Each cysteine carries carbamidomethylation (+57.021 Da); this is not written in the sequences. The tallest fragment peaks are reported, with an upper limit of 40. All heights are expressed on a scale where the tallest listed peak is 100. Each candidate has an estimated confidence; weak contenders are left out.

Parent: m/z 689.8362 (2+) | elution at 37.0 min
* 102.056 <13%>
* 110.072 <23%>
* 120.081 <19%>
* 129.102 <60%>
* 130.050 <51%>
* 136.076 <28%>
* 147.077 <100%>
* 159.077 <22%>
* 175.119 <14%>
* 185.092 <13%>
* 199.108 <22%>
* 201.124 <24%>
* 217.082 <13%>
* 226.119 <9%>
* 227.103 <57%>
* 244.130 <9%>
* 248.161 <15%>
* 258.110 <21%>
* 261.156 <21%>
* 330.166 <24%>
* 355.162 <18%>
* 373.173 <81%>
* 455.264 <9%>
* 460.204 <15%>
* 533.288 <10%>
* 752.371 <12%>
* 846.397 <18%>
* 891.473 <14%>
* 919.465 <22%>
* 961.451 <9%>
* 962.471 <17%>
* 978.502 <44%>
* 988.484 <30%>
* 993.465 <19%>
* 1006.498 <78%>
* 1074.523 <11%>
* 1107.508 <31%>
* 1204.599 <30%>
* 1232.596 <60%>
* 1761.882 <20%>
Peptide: SALNFRETSPEQ, 99%
Mods: none
Chemical formula: C58H91N17O22
Cleavages seen: 7 of 11
Protein: Desmin (Des, P31001)
Position in protein: 423-434
Residues the ladder does not order: S1-A2, R6-T8, P10-E11
Ions assigned: 147.077 (y1+) | 373.173 (y3+) | 1006.498 (b9+) | 1232.596 (b11+) | 227.103 (internal PE) | 130.050 (y1-NH3+) | 978.502 (a9+) | 1107.508 (y9+) | 988.484 (b9-H2O+) | 1204.599 (a11+) | 199.108 (internal PE-CO) | 159.077 (b2+) | 919.465 (b8+) | 258.110 (y2-H2O+) | 120.081 (imm F) | 993.465 (y8+) | 355.162 (y3-H2O+) | 846.397 (y7+) | 460.204 (y4+) | 891.473 (a8+) | 102.056 (imm E) | 185.092 (internal SP)

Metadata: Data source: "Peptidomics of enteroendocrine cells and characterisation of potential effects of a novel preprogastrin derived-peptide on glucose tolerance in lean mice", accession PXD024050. Sampled organism(s): Mus musculus. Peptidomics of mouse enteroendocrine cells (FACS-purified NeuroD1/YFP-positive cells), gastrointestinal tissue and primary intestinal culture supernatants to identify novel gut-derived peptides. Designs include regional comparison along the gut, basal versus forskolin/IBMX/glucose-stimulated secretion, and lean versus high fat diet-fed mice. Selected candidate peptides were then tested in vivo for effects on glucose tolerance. No digest: the peptides were measured without adding a protease. Instrument for these spectra: Q Exactive.